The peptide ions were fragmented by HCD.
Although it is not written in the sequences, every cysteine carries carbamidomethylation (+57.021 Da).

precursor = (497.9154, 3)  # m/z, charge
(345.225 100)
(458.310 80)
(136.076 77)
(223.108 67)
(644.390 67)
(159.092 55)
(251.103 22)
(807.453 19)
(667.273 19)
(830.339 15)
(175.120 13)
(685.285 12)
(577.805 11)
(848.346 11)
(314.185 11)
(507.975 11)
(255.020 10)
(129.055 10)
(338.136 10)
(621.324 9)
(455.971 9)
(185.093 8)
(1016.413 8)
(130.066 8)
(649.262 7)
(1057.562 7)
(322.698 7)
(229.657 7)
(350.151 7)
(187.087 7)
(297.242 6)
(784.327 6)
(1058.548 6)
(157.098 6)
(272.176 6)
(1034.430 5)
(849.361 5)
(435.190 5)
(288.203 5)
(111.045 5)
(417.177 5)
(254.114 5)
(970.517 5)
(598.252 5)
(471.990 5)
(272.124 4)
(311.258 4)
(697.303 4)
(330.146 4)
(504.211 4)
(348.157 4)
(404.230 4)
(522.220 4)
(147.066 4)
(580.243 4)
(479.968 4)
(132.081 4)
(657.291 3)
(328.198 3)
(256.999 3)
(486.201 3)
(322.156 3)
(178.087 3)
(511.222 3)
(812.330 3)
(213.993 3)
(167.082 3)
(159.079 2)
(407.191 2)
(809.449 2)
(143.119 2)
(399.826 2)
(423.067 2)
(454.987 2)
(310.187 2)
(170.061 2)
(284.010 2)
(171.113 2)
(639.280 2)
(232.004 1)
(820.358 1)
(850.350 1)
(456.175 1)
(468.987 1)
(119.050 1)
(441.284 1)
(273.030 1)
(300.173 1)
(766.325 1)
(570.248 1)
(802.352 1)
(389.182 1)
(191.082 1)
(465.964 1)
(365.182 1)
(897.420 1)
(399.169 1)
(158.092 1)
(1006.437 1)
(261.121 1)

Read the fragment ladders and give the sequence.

The neutral mass of the precursor (m/z 497.9154, 3+) is 1490.724 Da.

For the y series, read from the C-terminus and start from water plus a proton (19.018):
y1 175.120: +156.102 = R
y2 288.203: +113.083 = L/I
y3 345.225: +57.022 = G
y4 458.310: +113.085 = L/I
y5 644.390: +186.080 = W
y6 807.453: +163.063 = Y
y7 970.517: +163.064 = Y
From the last y ion to the intact peptide (MH+): 521.21 = an unread stretch

b series, read from the N-terminus, beginning at a proton (1.007):
b2 251.103: +250.096 = maybe S + Y; order not shown
b3 338.136: +87.033 = S
b4 435.190: +97.054 = P
b5 522.220: +87.030 = S
b6 685.285: +163.065 = Y
b7 848.346: +163.061 = Y
b8 1034.430: +186.084 = W

Sequence with mass gaps: <250.096>SPSYYWLGLR. Read L as L or I.

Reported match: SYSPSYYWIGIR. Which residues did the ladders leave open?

250.096: SY, 250.095 by calculation
Whole peptide: calculated 1490.719 Da, measured 1490.724.

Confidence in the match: confident, 99%
Identified fragments:
mz,ion
136.08,imm Y
143.12,internal IG-CO
157.10,internal SP-CO
158.09,y1-NH3
159.09,imm W
167.08,internal SP-H2O
171.11,internal IG
175.12,y1
185.09,internal SP
223.11,a2
229.66,y4^2
251.10,b2
254.11,internal SPS-H2O
272.12,internal SPS
272.18,internal WI-CO
288.20,y2
300.17,internal WI
314.19,y5-NH3^2
322.16,internal YW-CO
322.70,y5^2
328.20,y3-NH3
330.15,internal YSP-H2O
338.14,b3
345.23,y3
348.16,internal YSP
350.15,internal YW
404.23,y6^2
407.19,a4
417.18,b4-H2O
435.19,b4
441.28,y4-NH3
458.31,y4
504.21,b5-H2O
511.22,internal PSYY
522.22,b5
577.81,y9^2
621.32,y10^2
644.39,y5
657.29,a6
667.27,b6-H2O
685.29,b6
697.30,internal PSYYW
807.45,y6
820.36,a7
830.34,b7-H2O
848.35,b7
970.52,y7
1006.44,a8
1016.41,b8-H2O
1034.43,b8